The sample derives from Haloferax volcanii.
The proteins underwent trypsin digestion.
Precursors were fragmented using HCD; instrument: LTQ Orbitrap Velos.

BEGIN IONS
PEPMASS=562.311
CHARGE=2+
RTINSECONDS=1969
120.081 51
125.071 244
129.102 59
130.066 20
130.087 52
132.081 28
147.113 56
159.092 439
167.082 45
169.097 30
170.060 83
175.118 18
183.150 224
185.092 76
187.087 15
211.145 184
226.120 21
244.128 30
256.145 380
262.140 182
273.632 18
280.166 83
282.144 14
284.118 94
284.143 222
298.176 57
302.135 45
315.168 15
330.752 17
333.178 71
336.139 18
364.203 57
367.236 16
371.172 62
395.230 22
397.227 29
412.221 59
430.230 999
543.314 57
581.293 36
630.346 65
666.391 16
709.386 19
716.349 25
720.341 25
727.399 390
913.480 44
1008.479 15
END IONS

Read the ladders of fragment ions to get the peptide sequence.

The 2+ precursor ion, m/z 562.311, has neutral mass 1122.607 Da.

y-ion series, C-terminus onward, starting at 19.018 (water plus a proton):
y1 147.113: +128.095 = K
y2 262.140: +115.027 = D
y3 333.178: +71.038 = A
y4 430.230: +97.052 = P
y5 543.314: +113.084 = L/I
y6 630.346: +87.032 = S
y7 727.399: +97.053 = P
y8 913.480: +186.081 = W
MH+ minus the last y ion: 210.13 = a gap that fits L/I + P (order open)

The b-ion series, read from the N-terminus, with a start of 1.007 (one proton):
b2 211.145: +210.138 = a gap that fits L/I + P (order open)
b3 397.227: +186.082 = W

The steps fix [210.138 Da]WPSLPADK, where a mass stands for residues that they leave open. Mass does not tell L from I, so L stands for either.

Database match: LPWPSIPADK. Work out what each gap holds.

210.138 Da is LP, whose residues add up to 210.137.
Peptide mass: 1122.607 Da (calculated).

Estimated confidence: 99%
Annotated peaks:
  430.230 y4
  159.092 immonium W
  727.399 y7
  183.150 a2
  211.145 b2
  262.140 y2
  280.166 internal-PSI-H2O
  185.092 internal-PS
  333.178 y3
  630.346 y6
  371.172 internal-WPS
  129.102 y1-H2O
  412.221 y4-H2O
  298.176 internal-PSI
  543.314 y5
  364.203 y7^2
  147.113 y1
  130.087 y1-NH3
  167.082 internal-PS-H2O
  913.480 y8
  581.293 internal-PSIPAD
  169.097 internal-PA
  244.128 y2-H2O
  397.227 b3
  395.230 internal-PSIP
  709.386 y7-H2O
  315.168 y3-H2O